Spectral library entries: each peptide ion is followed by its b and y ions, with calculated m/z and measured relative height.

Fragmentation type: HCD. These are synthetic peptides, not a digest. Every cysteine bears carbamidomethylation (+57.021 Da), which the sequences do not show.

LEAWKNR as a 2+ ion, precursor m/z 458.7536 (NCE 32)
[175.12, 7] y1, [243.13, 43] b2, [289.16, 13] y2, [302.17, 9] y4++,
[314.17, 10] b3, [337.69, 31] y5++, [402.21, 22] y6++, [417.26, 35] y3,
[500.25, 2] b4, [603.34, 40] y4, [674.37, 100] y5, [742.39, 1] b6,
[803.42, 30] y6

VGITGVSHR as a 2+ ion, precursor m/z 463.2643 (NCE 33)
[157.10, 9] b2, [175.12, 18] y1, [249.64, 1] y4++, [270.18, 4] b3,
[278.15, 2] y5++, [312.18, 4] y2, [328.68, 15] y6++, [371.23, 5] b4,
[376.21, 1] b8++, [385.22, 3] y7++, [399.21, 18] y3, [413.73, 8] y8++,
[428.25, 1] b5, [498.28, 11] y4, [555.30, 57] y5, [656.35, 100] y6,
[751.41, 1] b8, [769.43, 9] y7, [826.45, 31] y8

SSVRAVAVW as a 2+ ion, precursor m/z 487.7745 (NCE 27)
[175.07, 1] b2, [205.10, 56] y1, [300.68, 1] b6++, [304.17, 11] y2,
[336.20, 3] b7++, [375.20, 1] y3, [385.73, 1] b8++, [430.24, 1] b4,
[501.28, 1] b5, [600.35, 9] b6, [671.38, 46] b7, [701.41, 1] y6,
[770.45, 100] b8, [800.48, 1] y7

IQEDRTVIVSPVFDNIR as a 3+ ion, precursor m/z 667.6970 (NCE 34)
[175.12, 11] y1, [242.15, 12] b2, [288.20, 2] y2, [332.67, 1] y5++,
[371.19, 1] b3, [372.19, 7] b6++, [382.21, 1] y6++, [402.25, 29] y3,
[421.72, 17] b7++, [430.73, 31] y7++, [474.25, 6] y8++, [478.26, 6] b8++,
[517.27, 16] y4, [527.80, 1] b9++, [571.31, 1] b10++, [619.84, 1] b11++,
[642.32, 3] b5, [664.34, 74] y5, [743.37, 13] b6, [758.44, 3] y13++,
[763.41, 33] y6, [800.42, 1] b14++, [815.95, 4] y14++, [842.44, 64] b7,
[860.46, 100] y7, [880.47, 20] y15++, [944.50, 8] y16++, [947.49, 55] y8,
[955.52, 53] b8, [1046.56, 21] y9, [1054.59, 20] b9, [1141.62, 17] b10,
[1159.65, 4] y10

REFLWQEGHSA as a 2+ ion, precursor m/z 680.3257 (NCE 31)
[177.09, 7] y2, [286.15, 4] b2, [314.15, 15] y3, [366.70, 4] b5++,
[371.17, 13] y4, [495.25, 4] b7++, [500.21, 8] y5, [546.30, 17] b4,
[592.29, 36] b9++, [628.27, 6] y6, [635.80, 39] b10++, [732.38, 27] b5,
[814.35, 8] y7, [860.44, 26] b6, [989.48, 44] b7, [1046.51, 100] b8,
[1183.56, 4] b9

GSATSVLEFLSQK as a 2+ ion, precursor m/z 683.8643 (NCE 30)
[147.11, 33] y1, [216.10, 11] b3, [275.17, 12] y2, [317.15, 24] b4,
[362.20, 52] y3, [475.29, 17] y4, [622.36, 34] y5, [751.40, 60] y6,
[864.48, 100] y7, [963.55, 40] y8, [1050.58, 62] y9, [1151.63, 26] y10

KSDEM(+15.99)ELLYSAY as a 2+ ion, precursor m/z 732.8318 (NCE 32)
[182.08, 94] y1, [216.13, 1] b2, [253.12, 43] y2, [331.16, 2] b3,
[340.15, 10] y3, [368.64, 10] b6++, [425.19, 13] b7++, [460.20, 3] b4,
[481.73, 4] b8++, [503.21, 4] y4, [563.26, 1] b9++, [606.78, 3] b10++,
[607.24, 6] b5, [616.30, 1] y5, [736.28, 43] b6, [849.37, 83] b7,
[962.45, 100] b8, [1125.51, 19] b9, [1212.55, 8] b10, [1283.58, 4] b11

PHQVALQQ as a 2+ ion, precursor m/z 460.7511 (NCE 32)
[147.08, 90] y1, [231.63, 5] b4++, [235.12, 73] b2, [267.15, 15] b5++,
[275.14, 11] y2, [323.69, 5] b6++, [363.18, 60] b3, [388.22, 3] y3,
[459.26, 1] y4, [462.25, 45] b4, [533.28, 100] b5, [646.37, 50] b6,
[774.43, 10] b7

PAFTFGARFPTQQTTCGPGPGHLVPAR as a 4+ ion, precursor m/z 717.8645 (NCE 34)
[169.10, 100] b2, [175.12, 49] y1, [316.17, 21] b3, [343.21, 82] y3,
[346.71, 17] y6++, [417.21, 10] b4, [423.75, 20] y8++, [442.28, 30] y4,
[452.26, 8] y9++, [500.79, 30] y10++, [529.30, 19] y11++, [555.36, 23] y5,
[609.31, 14] y12++, [659.84, 7] y13++, [692.42, 7] y6, [710.36, 10] y14++,
[749.44, 9] y7, [818.08, 5] y23+++, [838.42, 6] y16++, [846.49, 27] y8,
[848.44, 6] b8, [851.76, 10] y24+++, [900.79, 7] y25+++, [903.52, 14] y9,
[924.47, 6] y26+++, [937.47, 6] y18++, [1000.57, 16] y10, [1057.59, 17] y11,
[1217.62, 15] y12, [1226.62, 6] y23++, [1318.67, 8] y13